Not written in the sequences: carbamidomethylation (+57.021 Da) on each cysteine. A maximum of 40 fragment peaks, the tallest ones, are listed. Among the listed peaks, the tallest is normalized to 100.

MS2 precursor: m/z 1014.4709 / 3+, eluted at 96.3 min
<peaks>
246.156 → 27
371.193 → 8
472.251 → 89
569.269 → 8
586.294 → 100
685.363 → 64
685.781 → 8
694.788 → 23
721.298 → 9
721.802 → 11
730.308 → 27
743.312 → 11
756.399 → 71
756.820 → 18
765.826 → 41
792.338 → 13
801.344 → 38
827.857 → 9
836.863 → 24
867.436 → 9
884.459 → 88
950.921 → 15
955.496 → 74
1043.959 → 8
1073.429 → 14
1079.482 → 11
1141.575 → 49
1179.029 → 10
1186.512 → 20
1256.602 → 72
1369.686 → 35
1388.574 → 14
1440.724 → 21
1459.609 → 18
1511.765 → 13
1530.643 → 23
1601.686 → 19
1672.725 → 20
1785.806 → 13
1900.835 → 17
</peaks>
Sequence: SQGAFDHGSGELSDAAAALDWAQAVNPEAR (0.99)
Molecular formula: C129H193N39O47
Precursor mass error: -0.1 ppm
Bonds covered: 17 of 29
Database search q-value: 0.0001
Precursor neutral mass: 3040.391 Da
Assignments: 246.156 (y2), 371.193 (internal AALD), 472.251 (y4), 569.269 (y5-NH3), 586.294 (y5), 685.363 (y6), 685.781 (b14-H2O^2+), 694.788 (b14^2+), 721.298 (b15-H2O^2+), 721.802 (b15-NH3^2+), 730.308 (b15^2+), 743.312 (b7), 756.399 (y7), 756.820 (b16-H2O^2+), 765.826 (b16^2+), 792.338 (b17-H2O^2+), 801.344 (b17^2+), 827.857 (b18-H2O^2+), 836.863 (b18^2+), 867.436 (y8-NH3), 884.459 (y8), 950.921 (b20^2+), 955.496 (y9), 1043.959 (b21^2+), 1073.429 (b11), 1079.482 (b22^2+), 1141.575 (y10), 1179.029 (b24^2+), 1186.512 (b12), 1256.602 (y11), 1369.686 (y12), 1388.574 (b14), 1440.724 (y13), 1459.609 (b15), 1511.765 (y14), 1530.643 (b16), 1601.686 (b17), 1672.725 (b18), 1785.806 (b19), 1900.835 (b20)

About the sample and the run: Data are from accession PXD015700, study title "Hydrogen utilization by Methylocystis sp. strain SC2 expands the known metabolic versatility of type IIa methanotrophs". In terms of species, the sample is from Methylocystis hydrogenophila. Recorded for this sample: strain: SC2; material: cells. The proteins underwent trypsin digestion. Instrument = Q Exactive.